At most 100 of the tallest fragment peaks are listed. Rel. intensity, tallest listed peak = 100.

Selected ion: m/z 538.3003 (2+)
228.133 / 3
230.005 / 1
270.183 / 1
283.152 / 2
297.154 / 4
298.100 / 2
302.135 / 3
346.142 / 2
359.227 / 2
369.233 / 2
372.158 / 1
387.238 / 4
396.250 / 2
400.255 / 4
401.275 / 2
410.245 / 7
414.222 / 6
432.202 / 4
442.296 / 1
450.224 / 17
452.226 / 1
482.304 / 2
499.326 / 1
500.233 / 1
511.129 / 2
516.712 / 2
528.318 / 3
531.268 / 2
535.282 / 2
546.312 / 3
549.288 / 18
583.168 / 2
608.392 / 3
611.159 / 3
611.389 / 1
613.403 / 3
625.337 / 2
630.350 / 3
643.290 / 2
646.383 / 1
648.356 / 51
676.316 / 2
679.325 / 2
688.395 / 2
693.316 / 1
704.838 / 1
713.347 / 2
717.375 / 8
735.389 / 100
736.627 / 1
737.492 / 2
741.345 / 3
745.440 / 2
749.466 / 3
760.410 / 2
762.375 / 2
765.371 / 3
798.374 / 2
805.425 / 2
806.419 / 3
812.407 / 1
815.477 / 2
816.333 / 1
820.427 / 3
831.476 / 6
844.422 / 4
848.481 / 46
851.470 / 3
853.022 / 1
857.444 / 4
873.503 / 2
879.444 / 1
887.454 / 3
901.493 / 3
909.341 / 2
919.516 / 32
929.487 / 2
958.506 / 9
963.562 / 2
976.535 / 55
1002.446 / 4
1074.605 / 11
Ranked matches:
1. VGALSVVTDSK	99%
Explained intensity: 69%
Bonds covered: 8 of 10
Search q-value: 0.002
Order taken from the database: T8-S10
Assigned peaks:
450.224: y4
549.288: y5
648.356: y6
735.389: y7
848.481: y8
919.516: y9
976.535: y10
228.133: b3
929.487: b10
432.202: y4-H2O
531.268: y5-H2O
630.350: y6-H2O
717.375: y7-H2O
901.493: y9-H2O
958.506: y10-H2O
410.245: b5-H2O

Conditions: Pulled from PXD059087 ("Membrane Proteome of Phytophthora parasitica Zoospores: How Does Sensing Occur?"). Biological source: Phytophthora nicotianae. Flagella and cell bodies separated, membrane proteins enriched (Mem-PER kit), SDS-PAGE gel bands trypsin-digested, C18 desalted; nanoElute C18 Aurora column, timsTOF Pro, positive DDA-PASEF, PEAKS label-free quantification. The sample: material: zoospore cell body membrane fraction; time: zoospore stage; medium: V8 liquid medium, then 2% water agar for 7 days, zoospores released in water; extract: membrane-enriched (Mem-PER), SDS-PAGE gel band in-gel tryptic digest. The sample was digested using trypsin. The mass spectrometer was timsTOF Pro.